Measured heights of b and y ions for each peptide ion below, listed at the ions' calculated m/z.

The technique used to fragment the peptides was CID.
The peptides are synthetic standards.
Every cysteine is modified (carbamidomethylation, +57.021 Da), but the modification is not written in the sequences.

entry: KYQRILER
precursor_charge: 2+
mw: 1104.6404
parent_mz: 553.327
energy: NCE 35
mz: [175.119,292.166,304.162,401.750,407.748,417.246,420.224,466.272,489.280,530.330,576.325,686.431,689.409,802.493,814.489,931.536]
rel: [34,4,6,6,8,6,3,13,22,31,10,1,3,13,3,100]
annotation: ["y1","b2","y2","b6^2+","y6^2+","y3","b3","b7^2+","y7^2+","y4","b4","y5","b5","b6","y6","b7"]

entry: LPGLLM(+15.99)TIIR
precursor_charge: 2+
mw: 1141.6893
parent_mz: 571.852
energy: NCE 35
mz: [175.119,211.144,268.166,288.203,381.250,401.287,438.273,466.784,494.334,502.335,515.310,641.369,649.370,742.417,762.454,855.501,875.538,932.560,968.585,1029.613]
rel: [2,1,5,2,7,2,2,3,6,5,100,3,10,4,19,2,1,16,3,2]
annotation: ["y1","b2","b3","y2","b4","y3","y7^2+","y8^2+","b5","y4","y9^2+","b6","y5","b7","y6","b8","y7","y8","b9","y9"]

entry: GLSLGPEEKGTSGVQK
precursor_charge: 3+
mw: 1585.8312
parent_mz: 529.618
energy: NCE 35
mz: [171.113,258.145,371.229,402.732,428.250,467.254,518.293,580.301,608.812,656.841,665.354,676.362,708.870,720.870]
rel: [5,4,5,1,4,82,32,27,100,1,14,2,79,1]
annotation: ["b2","b3","b4","y8^2+","b5","y9^2+","y5","y11^2+","y12^2+","b14^2+","y13^2+","y7","y14^2+","b15^2+"]

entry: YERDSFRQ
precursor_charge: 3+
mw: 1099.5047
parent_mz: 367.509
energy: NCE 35
mz: [147.076,225.627,269.143,282.624,293.113,303.178,326.656,404.707,450.246,469.228,477.725,537.278,564.241,651.273]
rel: [10,5,2,14,12,27,8,69,20,100,23,7,2,1]
annotation: ["y1","y3^2+","y4^2+","b4^2+","b2","y2","y5^2+","y6^2+","y3","y7^2+","b7^2+","y4","b4","b5"]

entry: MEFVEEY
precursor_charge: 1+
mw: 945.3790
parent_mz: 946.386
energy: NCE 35
mz: [311.124,408.159,440.166,507.227,539.235,636.270,686.303,765.312,815.346]
rel: [2,22,4,20,6,44,12,100,3]
annotation: ["y2","b3","y3","b4","y4","b5","y5","b6","y6"]